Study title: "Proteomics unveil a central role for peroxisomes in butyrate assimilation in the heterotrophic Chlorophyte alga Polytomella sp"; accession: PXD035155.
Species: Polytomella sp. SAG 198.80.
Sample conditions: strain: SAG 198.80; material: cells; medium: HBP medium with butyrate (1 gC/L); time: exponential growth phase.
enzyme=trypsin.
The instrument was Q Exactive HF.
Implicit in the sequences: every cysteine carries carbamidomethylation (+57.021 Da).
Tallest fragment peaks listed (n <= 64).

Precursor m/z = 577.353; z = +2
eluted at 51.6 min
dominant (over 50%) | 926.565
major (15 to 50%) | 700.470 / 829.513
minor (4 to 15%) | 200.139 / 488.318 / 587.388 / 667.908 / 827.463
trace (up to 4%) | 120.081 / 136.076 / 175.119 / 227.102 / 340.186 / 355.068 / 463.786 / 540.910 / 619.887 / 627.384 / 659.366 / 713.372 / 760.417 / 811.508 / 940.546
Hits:
#1 NIPELVSLLR 99%
Molecular formula: C52H92N14O15; Monoisotopic mass: 1152.6867 Da; From protein: phosphoserine phosphatase (PPAR00522_LOCUS17024, A0A7S0V9Q1); Position in protein: 129-138; Precursor neutral mass: 1152.691 Da; Order not fixed by the main ion series: N1-I2, S7-L9
Explained peaks:
mz,ion
175.119,y1
200.139,a2
227.102,int(PE)
340.186,int(IPE)
463.786,y8^2+
488.318,y4
587.388,y5
700.470,y6
811.508,y7-H2O
829.513,y7
926.565,y8